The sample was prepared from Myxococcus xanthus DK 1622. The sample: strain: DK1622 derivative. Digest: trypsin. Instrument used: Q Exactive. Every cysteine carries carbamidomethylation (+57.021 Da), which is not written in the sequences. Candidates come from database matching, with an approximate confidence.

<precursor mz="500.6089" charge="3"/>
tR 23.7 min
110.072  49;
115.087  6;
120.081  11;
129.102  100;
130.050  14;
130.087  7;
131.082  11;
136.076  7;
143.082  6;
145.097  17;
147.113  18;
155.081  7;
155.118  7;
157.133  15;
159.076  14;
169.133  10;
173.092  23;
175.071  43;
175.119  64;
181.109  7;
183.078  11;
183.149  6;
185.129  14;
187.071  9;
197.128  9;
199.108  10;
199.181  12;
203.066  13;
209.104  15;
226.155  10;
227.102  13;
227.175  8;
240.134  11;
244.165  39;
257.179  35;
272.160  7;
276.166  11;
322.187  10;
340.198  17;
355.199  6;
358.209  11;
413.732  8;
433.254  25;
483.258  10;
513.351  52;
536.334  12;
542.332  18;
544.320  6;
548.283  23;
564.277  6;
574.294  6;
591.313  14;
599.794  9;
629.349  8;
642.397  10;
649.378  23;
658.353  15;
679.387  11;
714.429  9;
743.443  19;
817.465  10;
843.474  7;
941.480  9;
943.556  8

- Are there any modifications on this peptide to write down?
  No modifications to list.

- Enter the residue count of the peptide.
  A total of 13 residues.

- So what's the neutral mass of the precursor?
  1498.805 Da, found by subtracting 1.00728 from the m/z and multiplying the difference by 3.

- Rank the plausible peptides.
  DSPEKSLTEPLKR (confidence 99%)

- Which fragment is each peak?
  175.071 a2; 175.119 y1; 203.066 b2; 257.179 y4(2+); 355.199 internal PEK; 433.254 y11(3+); 513.351 y4; 536.334 y9(2+); 642.397 y5; 649.378 y11(2+); 743.443 y6; 943.556 y8